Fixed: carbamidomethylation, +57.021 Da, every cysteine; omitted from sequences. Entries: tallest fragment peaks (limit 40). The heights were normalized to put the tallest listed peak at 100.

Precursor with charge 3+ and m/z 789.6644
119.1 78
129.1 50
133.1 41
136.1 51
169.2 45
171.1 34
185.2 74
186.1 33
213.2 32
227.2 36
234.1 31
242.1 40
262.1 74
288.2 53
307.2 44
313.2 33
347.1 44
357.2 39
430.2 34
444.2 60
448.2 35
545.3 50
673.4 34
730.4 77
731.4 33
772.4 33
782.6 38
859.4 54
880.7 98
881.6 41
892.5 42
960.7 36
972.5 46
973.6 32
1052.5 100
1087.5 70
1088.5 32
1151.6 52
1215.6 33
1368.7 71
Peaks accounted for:
- y1-H2O, 129.1
- immonium Y, 136.1
- a2, 234.1
- b2, 262.1
- y2, 307.2
- b4-H2O or y7(2+), 430.2
- y3, 444.2
- b4, 448.2
- y4, 545.3
- y5, 673.4
- y6, 730.4
- y6+i, 731.4
- y13(2+), 782.6
- y7, 859.4
- y15(2+), 880.7
- y16(2+), 960.7
- y8, 972.5
- y8+i, 973.6
- y9, 1087.5
- y9+i, 1088.5
- y10, 1215.6
Rank 1: TCADCPVGQYQDLEGQTHCK (near certain, 99%)
Elemental formula: C95H147N29O36S3
Monoisotopic mass: 2365.9726 Da
Error: -0.5 ppm
Order not shown by the fragments: T1-C2, A3-D4, P6-V7, G8-Y10, C19-K20

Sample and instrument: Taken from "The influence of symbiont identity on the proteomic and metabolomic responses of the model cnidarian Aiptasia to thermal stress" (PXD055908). Taxon: Exaiptasia diaphana. enzyme=trypsin. Run on Orbitrap Fusion Lumos, fragmented with HCD. Fragment tolerance: 0.5 m/z.